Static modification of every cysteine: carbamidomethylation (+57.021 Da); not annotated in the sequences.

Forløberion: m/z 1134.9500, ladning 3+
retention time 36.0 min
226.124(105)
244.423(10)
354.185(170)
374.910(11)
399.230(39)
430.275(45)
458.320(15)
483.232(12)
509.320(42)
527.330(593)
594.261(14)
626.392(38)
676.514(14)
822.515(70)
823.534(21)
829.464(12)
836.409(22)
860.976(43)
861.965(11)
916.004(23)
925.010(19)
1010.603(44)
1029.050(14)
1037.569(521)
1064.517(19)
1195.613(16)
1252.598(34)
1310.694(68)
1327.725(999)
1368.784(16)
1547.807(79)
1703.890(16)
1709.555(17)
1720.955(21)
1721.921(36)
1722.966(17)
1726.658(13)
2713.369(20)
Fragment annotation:
  626.392 y_6+
  822.515 y_8+
  860.976 y_16++
  1010.603 y_10+
  1029.050 y_19-NH3++
  1703.890 y_16-NH3+
Hits: {"(+43.01)-GIYPLTAFGLPRPQQPQQEEVTSPVVPPSVK": "60%"}

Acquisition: The biological material was derived from Homo sapiens. Ion dissociation was performed by HCD.